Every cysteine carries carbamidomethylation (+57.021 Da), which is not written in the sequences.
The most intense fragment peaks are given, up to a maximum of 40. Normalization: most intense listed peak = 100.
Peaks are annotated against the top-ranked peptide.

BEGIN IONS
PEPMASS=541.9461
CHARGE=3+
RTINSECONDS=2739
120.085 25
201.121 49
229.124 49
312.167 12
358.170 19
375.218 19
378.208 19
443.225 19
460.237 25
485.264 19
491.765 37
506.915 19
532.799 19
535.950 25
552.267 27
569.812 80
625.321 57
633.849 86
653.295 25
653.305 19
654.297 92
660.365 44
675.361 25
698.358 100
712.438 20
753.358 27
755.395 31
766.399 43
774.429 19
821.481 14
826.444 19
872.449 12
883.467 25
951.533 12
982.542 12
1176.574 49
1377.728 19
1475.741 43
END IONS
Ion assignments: 755.395 y6; 378.208 y6++; 826.444 y7; 883.467 y8; 982.542 y9; 491.765 y9++; 569.812 y11++; 633.849 y12++; 698.358 y13++; 229.124 b2; 358.170 b3; 532.799 y10-NH3++; 625.321 y12-NH3++; 1377.728 y13-H2O; 201.121 a2; 535.950 p-H2O+++
Best match: DLEQGVVGAHGLLCR
Confidence: high
Alternative assignments: none found
Mods: only the fixed ones | Elemental formula: C68H114N22O22S | Backbone bonds with an ion: 7 of 14 | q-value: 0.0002 | Organism: Mus musculus | Observed mass: 1622.816 Da | Residues whose order the peaks leave open: D1-L2, G5-V6, H10-R15

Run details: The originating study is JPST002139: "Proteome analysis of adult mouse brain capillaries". Organism of origin: Mus musculus. The proteins were cleaved with trypsin. The instrument used was TripleTOF 5600.